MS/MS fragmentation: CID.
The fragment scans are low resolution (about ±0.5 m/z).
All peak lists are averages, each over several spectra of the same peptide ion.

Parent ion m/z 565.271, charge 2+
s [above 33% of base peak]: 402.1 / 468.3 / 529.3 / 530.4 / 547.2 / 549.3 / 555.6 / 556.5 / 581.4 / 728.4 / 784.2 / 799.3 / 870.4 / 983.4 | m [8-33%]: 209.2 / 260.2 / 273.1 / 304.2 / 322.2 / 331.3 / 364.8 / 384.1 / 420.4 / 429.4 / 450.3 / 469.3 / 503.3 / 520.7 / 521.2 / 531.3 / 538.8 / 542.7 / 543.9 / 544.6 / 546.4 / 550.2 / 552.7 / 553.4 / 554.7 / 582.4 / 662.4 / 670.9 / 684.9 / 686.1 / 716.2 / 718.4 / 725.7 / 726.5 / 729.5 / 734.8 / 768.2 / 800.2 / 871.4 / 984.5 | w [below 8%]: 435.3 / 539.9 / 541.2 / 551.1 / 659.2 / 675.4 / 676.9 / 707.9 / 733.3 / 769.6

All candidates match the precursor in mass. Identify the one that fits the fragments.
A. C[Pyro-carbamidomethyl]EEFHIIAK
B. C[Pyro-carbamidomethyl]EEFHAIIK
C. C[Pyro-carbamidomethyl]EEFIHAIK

Answer: C, C[Pyro-carbamidomethyl]EEFIHAIK.

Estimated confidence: secure, 99%
Fragment assignments:
| m/z | ion |
|---|---|
| 260.2 | y2+ |
| 273.1 | b2+ |
| 331.3 | y3+ |
| 364.8 | y6++ |
| 384.1 | b3-H2O+ |
| 402.1 | b3+ |
| 429.4 | y7++ |
| 468.3 | y4+ |
| 469.3 | y4+ M+1 |
| 521.2 | a4+ |
| 549.3 | b4+ |
| 550.2 | b4+ M+1 |
| 581.4 | y5+ |
| 582.4 | y5+ M+1 |
| 662.4 | b5+ |
| 728.4 | y6+ |
| 729.5 | y6+ M+1 |
| 799.3 | b6+ |
| 800.2 | b6+ M+1 |
| 870.4 | b7+ |
| 871.4 | b7+ M+1 |
| 983.4 | b8+ |
| 984.5 | b8+ M+1 |